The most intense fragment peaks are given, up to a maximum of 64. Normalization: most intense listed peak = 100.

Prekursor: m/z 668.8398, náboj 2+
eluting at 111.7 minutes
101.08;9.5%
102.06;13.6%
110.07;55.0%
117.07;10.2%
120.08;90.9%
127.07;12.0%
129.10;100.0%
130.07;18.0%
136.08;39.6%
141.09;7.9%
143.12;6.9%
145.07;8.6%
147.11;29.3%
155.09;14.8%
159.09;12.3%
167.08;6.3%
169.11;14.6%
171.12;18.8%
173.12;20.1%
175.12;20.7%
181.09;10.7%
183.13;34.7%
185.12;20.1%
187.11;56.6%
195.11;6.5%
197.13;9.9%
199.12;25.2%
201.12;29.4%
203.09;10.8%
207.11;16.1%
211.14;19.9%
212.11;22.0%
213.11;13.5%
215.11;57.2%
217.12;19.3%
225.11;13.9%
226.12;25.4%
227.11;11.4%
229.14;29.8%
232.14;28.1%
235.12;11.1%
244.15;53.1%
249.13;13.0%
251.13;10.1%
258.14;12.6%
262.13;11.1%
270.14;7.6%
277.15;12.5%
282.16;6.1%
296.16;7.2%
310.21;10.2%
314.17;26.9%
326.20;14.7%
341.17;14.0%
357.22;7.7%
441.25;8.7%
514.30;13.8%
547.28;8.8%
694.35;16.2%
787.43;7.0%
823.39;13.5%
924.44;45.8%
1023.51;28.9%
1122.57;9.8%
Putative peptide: DVVVTEFSLDGR (50%); else DVVVTEFSIDGR (50%)
The I/L forms fit the peaks equally well.
Peak labels (best match):
102.06,immonium E
120.08,immonium F
175.12,y1
187.11,a2
232.14,y2
296.16,b3-H2O
314.17,b3
547.28,y5
694.35,y6
823.39,y7
924.44,y8
1023.51,y9
1122.57,y10

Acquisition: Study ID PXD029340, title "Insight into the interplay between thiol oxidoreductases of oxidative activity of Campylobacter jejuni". Organism(s): Campylobacter jejuni subsp. jejuni 81116. Experimental condition: strain: 81116; genome: CP000814; material: cells; extract: periplasmic proteins (osmotic shock, TCA precipitation); medium: BHI with 5% fetal bovine serum; time: 16-18 h; setting: microaerobic, 37 °C. Digestion: trypsin. Analysis was carried out on Q Exactive.